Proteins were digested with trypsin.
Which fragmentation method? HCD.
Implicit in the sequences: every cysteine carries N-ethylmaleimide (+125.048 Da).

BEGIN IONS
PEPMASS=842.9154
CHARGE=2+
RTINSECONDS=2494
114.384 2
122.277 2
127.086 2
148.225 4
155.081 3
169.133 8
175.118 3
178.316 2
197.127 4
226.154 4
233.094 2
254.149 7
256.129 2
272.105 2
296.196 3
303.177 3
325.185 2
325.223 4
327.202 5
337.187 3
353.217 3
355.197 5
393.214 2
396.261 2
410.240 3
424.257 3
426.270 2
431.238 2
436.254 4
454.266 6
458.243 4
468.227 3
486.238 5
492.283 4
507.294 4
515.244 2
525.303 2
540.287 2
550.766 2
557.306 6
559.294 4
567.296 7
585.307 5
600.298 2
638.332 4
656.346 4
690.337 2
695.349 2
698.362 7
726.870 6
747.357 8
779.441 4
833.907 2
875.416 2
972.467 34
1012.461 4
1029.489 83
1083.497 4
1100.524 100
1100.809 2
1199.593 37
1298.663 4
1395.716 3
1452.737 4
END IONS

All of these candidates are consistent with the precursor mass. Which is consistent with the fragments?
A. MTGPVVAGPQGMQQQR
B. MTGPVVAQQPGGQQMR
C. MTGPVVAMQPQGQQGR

A, namely MTGPVVAGPQGMQQQR.

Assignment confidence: 0.99
Fragment assignments:
127.086: int. GP-CO
155.081: int. GP
169.133: int. PV-CO
175.118: y1
197.127: int. PV
233.094: b2
254.149: int. GPV
256.129: int. TGP
272.105: b3-H2O
296.196: int. PVV
303.177: y2
325.185: int. VAGP
327.202: int. VVAG
353.217: int. GPVV
355.197: int. TGPV
424.257: int. PVVAG
431.238: y3
458.243: a5
468.227: b5-H2O
486.238: b5
515.244: y9++
550.766: y10++
559.294: y4
567.296: b6-H2O
585.307: b6
600.298: y11++
638.332: b7-H2O
656.346: b7
690.337: y5
695.349: b8-H2O
698.362: y13++
726.870: y14++
747.357: y6
833.907: precursor-H2O++
875.416: y7
972.467: y8
1012.461: y9-NH3
1029.489: y9
1083.497: y10-NH3
1100.524: y10
1199.593: y11
1298.663: y12
1395.716: y13
1452.737: y14